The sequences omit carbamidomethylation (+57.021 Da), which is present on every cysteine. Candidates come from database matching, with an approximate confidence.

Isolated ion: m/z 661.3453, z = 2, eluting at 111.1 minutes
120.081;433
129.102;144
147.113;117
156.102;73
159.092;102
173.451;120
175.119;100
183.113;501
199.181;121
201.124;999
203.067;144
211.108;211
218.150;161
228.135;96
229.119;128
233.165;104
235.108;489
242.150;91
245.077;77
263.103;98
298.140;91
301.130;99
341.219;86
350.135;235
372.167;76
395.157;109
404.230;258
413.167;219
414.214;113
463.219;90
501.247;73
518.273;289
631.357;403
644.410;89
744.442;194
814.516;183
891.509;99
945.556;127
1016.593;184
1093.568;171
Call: EVSDFILNWAK (99%)
Modifications: none
Formula: C62H92N14O18
Mass error: +3.5 ppm
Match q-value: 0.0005
Protein: Cytosol non-specific dipeptidase (CJ209_10815, A0A2N6TFG3)
Residues: 33-43
Precursor neutral mass: 1320.676 Da
Order taken from the database: E1-V2, S3-D4
Peak labels: y1 147.113 | y2 218.150 | y3 404.230 | y4 518.273 | y5 631.357 | y6 744.442 | y7 891.509 | y9 1093.568 | b2 229.119 | y1-H2O 129.102 | y4-NH3 501.247 | b2-H2O 211.108 | b3-H2O 298.140 | b4-H2O 413.167 | a2 201.124 | SD internal 203.067 | LN internal 228.135 | DF-CO internal 235.108 | DF internal 263.103 | NW internal 301.130 | ILN internal 341.219 | SDF internal 350.135 | NWA internal 372.167 | LNW internal 414.214 | SDFI internal 463.219 | imm. F 120.081 | imm. W 159.092

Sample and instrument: Material from Fusobacterium nucleatum subsp. nucleatum ATCC 23726 was analysed. Experimental condition: strain: ATCC 23726; material: cells; genome: NZ_CP028109.1. The digest was prepared with trypsin. Instrument and fragmentation method: Orbitrap Fusion, HCD.